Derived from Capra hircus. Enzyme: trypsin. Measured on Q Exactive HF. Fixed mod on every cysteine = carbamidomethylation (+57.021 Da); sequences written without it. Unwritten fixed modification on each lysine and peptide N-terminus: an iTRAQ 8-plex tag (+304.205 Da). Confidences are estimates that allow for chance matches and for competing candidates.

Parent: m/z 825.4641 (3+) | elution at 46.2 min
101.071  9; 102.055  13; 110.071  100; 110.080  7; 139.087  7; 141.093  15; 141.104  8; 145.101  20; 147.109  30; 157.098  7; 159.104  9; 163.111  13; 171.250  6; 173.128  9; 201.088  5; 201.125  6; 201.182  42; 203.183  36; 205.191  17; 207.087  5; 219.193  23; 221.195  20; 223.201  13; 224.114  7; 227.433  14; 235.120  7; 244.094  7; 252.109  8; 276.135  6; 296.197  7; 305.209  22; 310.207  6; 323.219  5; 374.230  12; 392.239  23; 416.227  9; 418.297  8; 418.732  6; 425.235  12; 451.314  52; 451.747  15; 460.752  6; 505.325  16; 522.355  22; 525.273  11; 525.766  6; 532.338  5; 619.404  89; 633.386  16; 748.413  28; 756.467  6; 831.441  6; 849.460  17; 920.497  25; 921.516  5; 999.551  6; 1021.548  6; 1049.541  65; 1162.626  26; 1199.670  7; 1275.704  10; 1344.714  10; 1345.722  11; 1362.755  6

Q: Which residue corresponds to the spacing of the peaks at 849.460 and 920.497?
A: Gap 71.037: alanine (A), residue mass 71.037.

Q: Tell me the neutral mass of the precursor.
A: The calculation (m/z − 1.00728) × 3 returns 2473.370 Da.

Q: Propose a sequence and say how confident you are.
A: SLQDTAELLSLENHPAK (high, 99%)

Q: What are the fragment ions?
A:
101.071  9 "imm. Q"; 102.055  13 "imm. E"; 110.071  100 "imm. H"; 110.080  7 "n/a"; 139.087  7 "n/a"; 141.093  15 "n/a"; 141.104  8 "n/a"; 145.101  20 "n/a"; 147.109  30 "n/a"; 157.098  7 "n/a"; 159.104  9 "n/a"; 163.111  13 "n/a"; 171.250  6 "n/a"; 173.128  9 "int(LS-CO)"; 201.088  5 "int(AE)"; 201.125  6 "int(LS)"; 201.182  42 "n/a"; 203.183  36 "n/a"; 205.191  17 "n/a"; 207.087  5 "n/a"; 219.193  23 "n/a"; 221.195  20 "n/a"; 223.201  13 "n/a"; 224.114  7 "int(NH-CO)"; 227.433  14 "n/a"; 235.120  7 "int(HP)"; 244.094  7 "int(QD)"; 252.109  8 "int(NH)"; 276.135  6 "n/a"; 296.197  7 "n/a"; 305.209  22 "intact tag"; 310.207  6 "y3 2+"; 323.219  5 "n/a"; 374.230  12 "n/a"; 392.239  23 "b1"; 416.227  9 "n/a"; 418.297  8 "n/a"; 418.732  6 "n/a"; 425.235  12 "n/a"; 451.314  52 "y1"; 451.747  15 "n/a"; 460.752  6 "n/a"; 505.325  16 "b2"; 522.355  22 "y2"; 525.273  11 "n/a"; 525.766  6 "n/a"; 532.338  5 "n/a"; 619.404  89 "y3"; 633.386  16 "b3"; 748.413  28 "b4"; 756.467  6 "y4"; 831.441  6 "b5-H2O"; 849.460  17 "b5"; 920.497  25 "b6"; 921.516  5 "n/a"; 999.551  6 "y6"; 1021.548  6 "a7"; 1049.541  65 "b7"; 1162.626  26 "b8"; 1199.670  7 "y8"; 1275.704  10 "b9"; 1344.714  10 "b10-H2O"; 1345.722  11 "b10-NH3"; 1362.755  6 "b10"

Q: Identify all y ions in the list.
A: y1, y2, y3, y4, y6 and y8.